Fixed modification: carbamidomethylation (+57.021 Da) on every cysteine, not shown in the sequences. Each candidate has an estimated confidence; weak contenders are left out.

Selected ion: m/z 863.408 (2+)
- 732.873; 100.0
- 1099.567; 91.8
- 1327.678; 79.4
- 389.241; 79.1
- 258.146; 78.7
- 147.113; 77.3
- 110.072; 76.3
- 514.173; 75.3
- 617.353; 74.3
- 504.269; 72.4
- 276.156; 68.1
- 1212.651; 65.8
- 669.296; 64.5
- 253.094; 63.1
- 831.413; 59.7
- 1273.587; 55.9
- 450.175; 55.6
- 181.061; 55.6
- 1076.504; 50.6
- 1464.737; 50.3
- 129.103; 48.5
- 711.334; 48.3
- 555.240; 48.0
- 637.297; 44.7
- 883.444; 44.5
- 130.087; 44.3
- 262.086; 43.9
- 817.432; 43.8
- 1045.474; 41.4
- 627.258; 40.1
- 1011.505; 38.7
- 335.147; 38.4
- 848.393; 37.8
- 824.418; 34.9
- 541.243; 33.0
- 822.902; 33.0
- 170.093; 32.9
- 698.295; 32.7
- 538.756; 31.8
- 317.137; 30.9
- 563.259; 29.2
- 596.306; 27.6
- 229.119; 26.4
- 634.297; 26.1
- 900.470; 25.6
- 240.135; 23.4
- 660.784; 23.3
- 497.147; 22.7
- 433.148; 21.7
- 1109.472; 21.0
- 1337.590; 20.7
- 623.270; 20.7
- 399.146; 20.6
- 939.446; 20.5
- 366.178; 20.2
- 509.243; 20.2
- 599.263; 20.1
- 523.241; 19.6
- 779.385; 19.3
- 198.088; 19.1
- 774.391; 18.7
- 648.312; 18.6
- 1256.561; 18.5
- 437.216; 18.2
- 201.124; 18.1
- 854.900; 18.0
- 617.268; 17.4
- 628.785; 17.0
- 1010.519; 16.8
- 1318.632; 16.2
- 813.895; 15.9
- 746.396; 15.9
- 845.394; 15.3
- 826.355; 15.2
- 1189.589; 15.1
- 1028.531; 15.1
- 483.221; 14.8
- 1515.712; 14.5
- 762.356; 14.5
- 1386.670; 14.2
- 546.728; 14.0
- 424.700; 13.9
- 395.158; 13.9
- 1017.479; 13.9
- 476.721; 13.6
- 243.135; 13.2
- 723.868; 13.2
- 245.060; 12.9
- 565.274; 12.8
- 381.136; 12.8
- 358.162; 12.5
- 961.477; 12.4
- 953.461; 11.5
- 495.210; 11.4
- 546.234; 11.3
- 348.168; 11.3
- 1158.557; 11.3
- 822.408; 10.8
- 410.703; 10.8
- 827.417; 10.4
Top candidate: DIEEENLHEN[Deamidated]ILEK
Estimated confidence: 85%
Alternative assignments: DIEEENLHEIN[Deamidated]LEK - 5%
The order of two neighbouring residues is in doubt.
Bonds covered: 7 of 13; Order taken from the database: D1-I2, E4-H8, N10-I11
Marked peaks (best match): y3+ 389.241; y2-H2O+ 258.146; y1+ 147.113; immonium H 110.072; y5+ 617.353; y2+ 276.156; b11++ 669.296; y1-H2O+ 129.103; b9++ 555.240; y1-NH3+ 130.087; b2+ 229.119; b11-NH3++ 660.784; b9+ 1109.472; b11+ 1337.590; a2+ 201.124; prec-NH3++ 854.900; y6+ 746.396; b7-NH3+ 826.355; b9-NH3++ 546.728; b3+ 358.162; b9-H2O++ 546.234

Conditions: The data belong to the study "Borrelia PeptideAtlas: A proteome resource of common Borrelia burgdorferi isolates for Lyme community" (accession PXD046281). The sample is from Borreliella burgdorferi. Sample conditions: run type: fraction series; strain: B31-5A4; extract: total proteome, high pH reversed-phase fractionation; fraction: fraction 11.